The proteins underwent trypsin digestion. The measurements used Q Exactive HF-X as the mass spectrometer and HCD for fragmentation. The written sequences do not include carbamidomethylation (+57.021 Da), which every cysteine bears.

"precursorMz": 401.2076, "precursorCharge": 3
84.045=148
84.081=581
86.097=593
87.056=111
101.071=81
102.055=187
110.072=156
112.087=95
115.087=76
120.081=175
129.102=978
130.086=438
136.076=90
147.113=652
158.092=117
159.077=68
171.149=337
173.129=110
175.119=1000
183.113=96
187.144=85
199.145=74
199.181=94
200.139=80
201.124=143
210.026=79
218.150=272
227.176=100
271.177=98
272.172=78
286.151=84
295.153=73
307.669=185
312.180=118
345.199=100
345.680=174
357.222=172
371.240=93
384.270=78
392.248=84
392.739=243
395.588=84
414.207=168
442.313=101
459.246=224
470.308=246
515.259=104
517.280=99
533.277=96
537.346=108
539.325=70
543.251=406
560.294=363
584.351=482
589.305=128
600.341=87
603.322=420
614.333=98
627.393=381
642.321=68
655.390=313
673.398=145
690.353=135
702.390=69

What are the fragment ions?
y1 +R (175.119), y2 +H (312.180), y3 +F (459.246), y4 +T (560.294), b2 +RE (286.151), b3 +Q (414.207), b4 +E (543.251), b5 +V (642.321), y1-NH3 (158.092), y2-NH3 (295.153), a4 (515.259), imm E-H2O (84.045), imm Q (101.071), imm E (102.055), imm H (110.072), imm R-NH3 (112.087), imm F (120.081)

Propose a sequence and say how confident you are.
  REQEVTFHR: 0.99

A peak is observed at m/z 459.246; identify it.
Ion y3 is the peak at m/z 459.246: the last 3 residues (FHR), charge 1+.

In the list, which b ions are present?
b2, b3, b4 and b5.

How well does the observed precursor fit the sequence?
Calculation gives m/z 401.2073, hence an error of +0.8 ppm.

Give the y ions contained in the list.
y1, y2, y3 and y4.